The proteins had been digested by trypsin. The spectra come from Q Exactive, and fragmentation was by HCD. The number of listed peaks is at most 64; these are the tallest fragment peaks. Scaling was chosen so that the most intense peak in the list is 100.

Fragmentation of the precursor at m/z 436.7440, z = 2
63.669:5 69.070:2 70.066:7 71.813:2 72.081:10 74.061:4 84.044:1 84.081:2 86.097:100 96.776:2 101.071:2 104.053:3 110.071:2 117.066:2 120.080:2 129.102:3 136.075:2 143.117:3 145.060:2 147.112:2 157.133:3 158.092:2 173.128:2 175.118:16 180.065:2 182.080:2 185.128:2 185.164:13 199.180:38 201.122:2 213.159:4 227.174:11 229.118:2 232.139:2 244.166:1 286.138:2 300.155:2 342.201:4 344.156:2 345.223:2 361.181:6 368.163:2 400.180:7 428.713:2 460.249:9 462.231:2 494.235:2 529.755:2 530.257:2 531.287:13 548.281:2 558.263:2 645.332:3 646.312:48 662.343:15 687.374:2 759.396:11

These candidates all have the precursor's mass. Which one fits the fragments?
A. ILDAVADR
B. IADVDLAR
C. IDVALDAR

Chosen: A (ILDAVADR).

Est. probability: 0.99
Fragment ions:
- 175.12: y1 +R
- 361.18: y3 +AD
- 460.25: y4 +V
- 531.29: y5 +A
- 646.31: y6 +D
- 759.40: y7 +L
- 227.17: b2 +IL
- 342.20: b3 +D
- 158.09: y1-NH3
- 344.16: y3-NH3
- 199.18: a2
- 201.12: int(LD-CO)
- 229.12: int(LD)
- 286.14: int(DAV)
- 300.16: int(LDA)
- 72.08: imm V
- 86.10: imm L/I